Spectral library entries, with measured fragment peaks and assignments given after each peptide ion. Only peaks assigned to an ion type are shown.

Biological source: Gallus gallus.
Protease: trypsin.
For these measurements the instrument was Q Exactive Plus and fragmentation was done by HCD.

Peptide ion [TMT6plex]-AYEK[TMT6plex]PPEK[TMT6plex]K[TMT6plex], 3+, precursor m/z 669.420
136.076 15 imm. Y
230.170 100 whole tag
273.212 13 a1
301.206 24 b1
376.278 29 y1
464.268 9 b2
475.788 20 b4^2+
528.843 30 y5^2+
593.312 20 b3
637.354 96 b7^2+
663.417 13 parent-H2O^3+
707.467 21 y6^2+
733.534 9 y2
771.983 11 y7^2+
853.518 16 y8^2+
922.567 9 a4
950.570 20 b4
959.624 14 y4
1056.679 46 y5
Match confidence: 99%

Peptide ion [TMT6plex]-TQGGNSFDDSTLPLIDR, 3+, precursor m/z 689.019
120.081 85 imm. F
158.093 4 y1-NH3
172.073 4 int(GN)
175.119 46 y1
183.149 15 int(LP-CO)
185.055 4 int(DS-H2O)
203.066 4 int(DS)
207.112 11 int(SF-CO)
211.144 21 int(LP)
230.170 12 whole tag
231.060 6 int(DD)
235.107 5 int(SF)
263.102 7 int(FD)
273.120 6 y2-NH3
290.145 8 y2
307.186 13 y5^2+
324.228 5 int(LPL)
331.217 10 b1
350.135 4 int(SFD)
378.130 4 int(FDD)
386.203 5 y3-NH3
403.228 12 y3
439.253 5 int(PLID)
459.276 17 b2
573.318 22 b4
596.340 9 y5-NH3
613.366 100 y5
659.365 8 a5
687.362 38 b5
726.451 17 y6
746.397 14 a6
756.381 19 b6-H2O
774.393 38 b6
827.496 18 y7
914.529 15 y8
1019.459 3 b8-NH3
1029.554 14 y9
1036.486 10 b8
1144.585 18 y10
1151.515 12 b9
1321.590 7 b11-H2O
1322.576 3 b11-NH3
Match confidence: 99%

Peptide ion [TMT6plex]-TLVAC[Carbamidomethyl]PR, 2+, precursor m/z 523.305
112.087 17 imm. R-NH3
133.043 30 imm. C(cam)
158.092 19 y1-NH3
175.119 37 y1
230.170 100 whole tag
255.145 74 y2-NH3
272.171 31 y2
303.223 8 a1
331.218 30 b1
415.175 16 y3-NH3
444.300 33 b2
503.238 13 y4
514.296 10 parent-H2O^2+
543.369 52 b3
602.306 21 y5
614.406 59 b4
715.393 28 y6
746.443 16 a5
774.440 25 b5
Match confidence: 99%

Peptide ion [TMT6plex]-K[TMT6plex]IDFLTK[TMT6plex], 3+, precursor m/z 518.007
120.081 10 imm. F
230.169 69 whole tag
350.759 5 b2^2+
376.274 34 y1
408.272 100 b3^2+
477.320 22 y2
481.806 17 b4^2+
512.000 7 parent-H2O^3+
538.348 15 b5^2+
588.870 4 b6^2+
590.406 11 y3
737.474 33 y4
815.535 5 b3
852.503 8 y5
Match confidence: 95%

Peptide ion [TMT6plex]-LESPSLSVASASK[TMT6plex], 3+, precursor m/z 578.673
159.076 12 int(AS)
159.112 14 int(SV-CO)
183.112 10 int(SL-H2O)
187.107 10 int(SV)
201.123 5 int(SL)
230.170 58 whole tag
302.186 5 y4-H2O^2+
315.259 6 a1
343.253 11 b1
376.275 62 y1
463.311 98 y2
534.343 49 y3
541.317 12 b3-H2O
559.327 59 b3
603.366 8 y4-H2O
621.375 90 y4
674.402 13 y5-H2O
692.412 77 y5
725.402 48 b5-H2O
743.412 78 b5
791.481 6 y6
828.502 11 a6
856.493 25 b6
878.521 8 y7
925.516 100 b7-H2O
943.526 44 b7
Match confidence: 99%

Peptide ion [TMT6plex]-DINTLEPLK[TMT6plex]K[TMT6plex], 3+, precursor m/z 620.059
102.055 4 imm. E
230.170 66 whole tag
345.196 37 b1
367.271 7 y2^2+
376.274 29 y1
430.285 13 a2
458.284 14 b2
472.338 100 y4^2+
536.858 10 y5^2+
572.320 23 b3
593.401 7 y6^2+
614.050 8 parent-H2O^3+
614.385 11 parent-NH3^3+
643.927 11 y7^2+
645.373 5 a4
655.353 5 b4-H2O
673.371 30 b4
700.946 11 y8^2+
733.529 8 y2
741.945 9 b9^2+
757.489 14 y9^2+
786.448 15 b5
846.619 4 y3
915.493 48 b6
943.669 38 y4
1072.704 7 y5
Match confidence: 99%